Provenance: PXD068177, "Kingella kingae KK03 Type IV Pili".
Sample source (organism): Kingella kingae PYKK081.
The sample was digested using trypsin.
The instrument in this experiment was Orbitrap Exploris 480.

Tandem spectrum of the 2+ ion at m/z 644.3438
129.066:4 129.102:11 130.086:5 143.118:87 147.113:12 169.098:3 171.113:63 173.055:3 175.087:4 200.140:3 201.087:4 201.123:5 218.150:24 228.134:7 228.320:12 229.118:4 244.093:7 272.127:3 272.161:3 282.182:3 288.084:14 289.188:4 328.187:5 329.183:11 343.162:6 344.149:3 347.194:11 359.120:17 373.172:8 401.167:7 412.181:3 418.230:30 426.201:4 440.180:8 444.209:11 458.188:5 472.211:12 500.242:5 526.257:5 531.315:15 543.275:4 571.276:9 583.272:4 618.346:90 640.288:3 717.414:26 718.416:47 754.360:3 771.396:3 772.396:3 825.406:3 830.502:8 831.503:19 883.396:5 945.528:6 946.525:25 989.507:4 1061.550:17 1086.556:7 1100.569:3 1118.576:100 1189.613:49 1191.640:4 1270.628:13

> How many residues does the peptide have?
The peptide is 13 residues long.

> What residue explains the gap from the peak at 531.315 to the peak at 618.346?
The residue matching the gap of 87.031 is serine (S), residue mass 87.032.

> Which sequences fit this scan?
VAGDDLVSLAEAK
Conf.: 99%
Alternative assignments: none

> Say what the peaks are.
129.066: internal AG
129.102: y1-18
130.086: y1-17
143.118: a2
147.113: y1
171.113: b2
173.055: internal GD
200.140: a3
201.087: internal AE
201.123: y2-17
218.150: y2
228.134: b3
229.118: internal DL
244.093: internal AGD
272.127: internal AEA
272.161: internal SLA
288.084: internal GDD
328.187: internal DLV
329.183: y3-18
343.162: b4
347.194: y3
359.120: internal AGDD
401.167: internal GDDL
418.230: y4
440.180: b5-18
458.188: b5
531.315: y5
543.275: a6
571.276: b6
618.346: y6
717.414: y7
830.502: y8
945.528: y9

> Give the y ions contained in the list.
y1, y2, y3, y4, y5, y6, y7, y8 and y9.

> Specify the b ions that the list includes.
b2, b3, b4, b5 and b6.

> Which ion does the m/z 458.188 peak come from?
Peak m/z 458.188 -> b5: the first 5 residues (VAGDD), charge 1+.